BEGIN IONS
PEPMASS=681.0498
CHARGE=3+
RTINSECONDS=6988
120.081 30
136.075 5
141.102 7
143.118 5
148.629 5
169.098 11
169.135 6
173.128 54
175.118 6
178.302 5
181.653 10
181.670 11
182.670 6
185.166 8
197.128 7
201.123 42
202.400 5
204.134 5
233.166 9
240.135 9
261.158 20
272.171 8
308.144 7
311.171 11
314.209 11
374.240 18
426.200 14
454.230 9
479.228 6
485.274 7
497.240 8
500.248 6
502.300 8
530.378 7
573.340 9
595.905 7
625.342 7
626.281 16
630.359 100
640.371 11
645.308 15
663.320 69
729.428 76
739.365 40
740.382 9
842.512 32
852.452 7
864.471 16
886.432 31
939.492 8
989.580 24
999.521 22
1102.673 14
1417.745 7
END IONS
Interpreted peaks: 120.08 (Imm-F) | 141.10 (internal-PA-CO) | 169.10 (internal-PA) | 173.13 (a2) | 201.12 (b2) | 204.13 (y2) | 240.14 (internal-PAA) | 261.16 (y3) | 311.17 (internal-PAAA) | 314.21 (b3) | 374.24 (y4) | 426.20 (internal-PAAAD) | 485.27 (y5-NH3) | 497.24 (internal-PAAADA) | 502.30 (y5) | 573.34 (y6) | 630.36 (y7) | 729.43 (y8) | 842.51 (y9) | 864.47 (y18(2+)) | 939.49 (b10) | 989.58 (y10) | 1102.67 (y11)
Proposed sequence: SLIPAAADAELFIVGAQLGGK
Reliability: 0.99
Other contenders: none
Mods: none
Theoretical neutral mass: 2040.1255 Da
Precursor error: +1.0 ppm
Bond coverage: 12 of 20
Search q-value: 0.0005
Species: Mycobacterium tuberculosis
Measured neutral mass: 2040.128 Da

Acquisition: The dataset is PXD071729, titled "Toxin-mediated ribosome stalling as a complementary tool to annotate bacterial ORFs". Species: Mycobacterium tuberculosis H37Rv. Protein digestion was performed with trypsin. Spectra were acquired on Orbitrap Eclipse.